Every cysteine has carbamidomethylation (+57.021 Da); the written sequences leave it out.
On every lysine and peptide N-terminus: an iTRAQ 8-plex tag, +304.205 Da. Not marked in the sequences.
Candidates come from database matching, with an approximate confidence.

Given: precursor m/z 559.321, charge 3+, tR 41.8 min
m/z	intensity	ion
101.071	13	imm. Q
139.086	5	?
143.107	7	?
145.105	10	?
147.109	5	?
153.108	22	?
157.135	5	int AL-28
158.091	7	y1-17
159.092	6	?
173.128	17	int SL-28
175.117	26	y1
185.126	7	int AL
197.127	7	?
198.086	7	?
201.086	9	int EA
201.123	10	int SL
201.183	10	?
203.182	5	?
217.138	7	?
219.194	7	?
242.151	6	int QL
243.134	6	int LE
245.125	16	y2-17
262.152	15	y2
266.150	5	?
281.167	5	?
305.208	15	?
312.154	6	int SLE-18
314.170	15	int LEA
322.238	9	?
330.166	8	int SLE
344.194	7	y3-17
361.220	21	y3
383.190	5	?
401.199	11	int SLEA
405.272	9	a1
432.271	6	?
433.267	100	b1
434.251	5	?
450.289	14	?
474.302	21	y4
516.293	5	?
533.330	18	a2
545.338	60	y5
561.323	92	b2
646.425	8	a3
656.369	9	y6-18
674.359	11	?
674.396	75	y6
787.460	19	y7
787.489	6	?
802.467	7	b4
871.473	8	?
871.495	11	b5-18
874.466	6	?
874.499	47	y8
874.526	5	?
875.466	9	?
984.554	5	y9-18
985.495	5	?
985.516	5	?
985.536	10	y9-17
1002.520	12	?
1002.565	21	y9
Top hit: QQLQSLEALVSR
Confidence in the match: 0.99
Mods: only the fixed ones
Molecular formula: C65[13C]7H126N21[15N]O23
Share of listed intensity explained: 75%
Cleavages seen: 11 of 11
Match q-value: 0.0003
Source protein: Laminin subunit gamma 2 (LAMC2, A0ABI7WG98)
Position in protein: 626-637
Residues whose order the peaks leave open: none

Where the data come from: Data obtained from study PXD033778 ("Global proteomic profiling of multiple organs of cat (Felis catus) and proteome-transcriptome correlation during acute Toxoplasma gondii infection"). Biological source: Felis catus. Sample conditions: time: 7 days post-infection. Digestion was done with trypsin. Measurements were performed with TripleTOF 5600 as the instrument.